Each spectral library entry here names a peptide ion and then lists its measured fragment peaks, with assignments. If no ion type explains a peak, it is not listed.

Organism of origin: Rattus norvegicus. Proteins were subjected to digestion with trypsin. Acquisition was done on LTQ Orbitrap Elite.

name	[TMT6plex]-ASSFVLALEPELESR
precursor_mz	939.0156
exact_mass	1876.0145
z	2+
[175.120]=332 <y1>
[199.108]=182 <int EP-CO>
[227.104]=177 <int EP>
[230.170]=1000 <tag ion>
[245.125]=169 <y2-NH3>
[262.150]=730 <y2>
[273.213]=346 <a1>
[301.209]=233 <b1>
[340.187]=234 <int LEP>
[360.244]=123 <a2>
[388.240]=412 <b2>
[447.280]=126 <a3>
[475.275]=288 <b3>
[504.282]=193 <y4>
[594.351]=291 <a4>
[622.338]=566 <b4>
[693.421]=205 <a5>
[721.407]=730 <b5>
[730.371]=871 <y6>
[834.506]=451 <b6>
[905.527]=521 <b7>
[930.520]=198 <p-NH3 2+>
[972.518]=276 <y8>
[1043.551]=289 <y9>
[1156.643]=287 <y10>
Confidence in the match: 0.99